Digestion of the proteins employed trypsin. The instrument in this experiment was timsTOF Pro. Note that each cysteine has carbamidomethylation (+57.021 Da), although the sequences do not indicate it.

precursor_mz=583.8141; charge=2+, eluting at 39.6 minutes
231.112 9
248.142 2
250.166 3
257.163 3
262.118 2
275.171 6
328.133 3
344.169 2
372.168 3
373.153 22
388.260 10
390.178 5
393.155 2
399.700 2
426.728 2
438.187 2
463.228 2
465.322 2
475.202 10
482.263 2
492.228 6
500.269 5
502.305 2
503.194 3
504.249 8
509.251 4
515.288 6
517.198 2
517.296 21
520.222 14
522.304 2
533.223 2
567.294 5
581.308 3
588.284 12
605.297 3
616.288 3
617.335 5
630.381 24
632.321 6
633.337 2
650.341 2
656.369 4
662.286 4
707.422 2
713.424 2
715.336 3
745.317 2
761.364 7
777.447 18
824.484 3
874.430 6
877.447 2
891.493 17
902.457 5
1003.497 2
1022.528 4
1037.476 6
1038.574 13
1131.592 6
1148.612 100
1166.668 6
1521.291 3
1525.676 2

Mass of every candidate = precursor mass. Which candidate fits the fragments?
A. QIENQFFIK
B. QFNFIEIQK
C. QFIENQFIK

Result: B, QFNFIEIQK. The b and y ions that match come to 1 for A, 9 for B and 2 for C.

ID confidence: 0.99
Peak identities:
a2 248.142
y2-H2O 257.163
int(FN) 262.118
y2 275.171
b3-H2O 372.168
b3-NH3 373.153
y3 388.260
b3 390.178
y4-NH3 500.269
int(NFIE) 504.249
y4 517.296
b4-NH3 520.222
y5 630.381
b5-H2O 632.321
b5 650.341
b6-H2O 761.364
y6 777.447
b7-H2O 874.430
y7 891.493
b8-NH3 1003.497
y8 1038.574